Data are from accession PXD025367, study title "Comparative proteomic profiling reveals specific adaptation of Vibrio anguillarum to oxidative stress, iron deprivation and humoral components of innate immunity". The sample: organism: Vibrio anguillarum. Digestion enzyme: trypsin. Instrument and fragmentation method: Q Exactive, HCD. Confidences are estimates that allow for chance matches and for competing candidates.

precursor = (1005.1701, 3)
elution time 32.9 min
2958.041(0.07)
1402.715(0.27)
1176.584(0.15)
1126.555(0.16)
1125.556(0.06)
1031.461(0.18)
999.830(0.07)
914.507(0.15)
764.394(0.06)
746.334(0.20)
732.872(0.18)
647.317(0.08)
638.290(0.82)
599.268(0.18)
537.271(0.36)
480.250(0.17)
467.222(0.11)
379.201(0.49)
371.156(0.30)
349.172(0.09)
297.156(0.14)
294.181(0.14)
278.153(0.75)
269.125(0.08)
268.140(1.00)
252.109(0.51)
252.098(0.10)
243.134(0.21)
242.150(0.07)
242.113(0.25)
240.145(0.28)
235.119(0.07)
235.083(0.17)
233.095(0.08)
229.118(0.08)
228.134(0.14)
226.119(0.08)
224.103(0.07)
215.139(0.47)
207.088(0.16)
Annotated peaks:
ion	m/z
y(2)	278.153
y(3)	379.201
y(4)	480.250
y(5)	537.271
y(7)	764.394
b(2)	268.140
b(6)	638.290
b(14)^2	732.872
b(21)^2	1125.556
y(6)-18	647.317
a(2)	240.145
int NI	228.134
int EV	229.118
int TM	233.095
int GIA	242.150
int PPV	294.181
int PTGD	371.156
Best hit: [Gln->pyro-Glu]-QRPTGDNIMGIAARPPVAYEEVQGTTMK
Confidence: 90%
Chemical formula: C129H209N37O42S2
Monoisotopic mass: 3012.4797 Da
Bonds covered: 8 of 27
Precursor neutral mass: 3012.488 Da
Stretches of unproven order: Q1-R2, P3-D6, N7-R14, P15-E21, V22-Q23, M27-K28